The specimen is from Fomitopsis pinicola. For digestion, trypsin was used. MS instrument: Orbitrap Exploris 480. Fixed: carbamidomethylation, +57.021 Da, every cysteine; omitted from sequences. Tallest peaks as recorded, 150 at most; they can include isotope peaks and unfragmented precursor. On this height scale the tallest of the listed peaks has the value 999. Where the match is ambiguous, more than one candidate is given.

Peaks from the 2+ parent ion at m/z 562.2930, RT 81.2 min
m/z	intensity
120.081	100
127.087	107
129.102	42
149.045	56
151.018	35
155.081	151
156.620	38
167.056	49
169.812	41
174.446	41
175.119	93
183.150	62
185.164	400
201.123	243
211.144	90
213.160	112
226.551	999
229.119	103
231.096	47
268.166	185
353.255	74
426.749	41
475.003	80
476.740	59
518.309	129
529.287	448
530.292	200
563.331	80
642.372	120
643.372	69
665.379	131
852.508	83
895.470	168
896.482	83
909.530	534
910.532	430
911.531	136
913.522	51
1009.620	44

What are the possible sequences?
DITEFPVFR [confident]

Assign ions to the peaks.
175.119 y1
518.309 y4
665.379 y5
895.470 y7
229.119 b2
201.123 a2
120.081 imm(F)
Probably co-isolated: IVGPLLPWAR, 2+, precursor 561.35. Ions: b2 213.160, y4 529.287, y5 642.372, y7 852.508, y8 909.530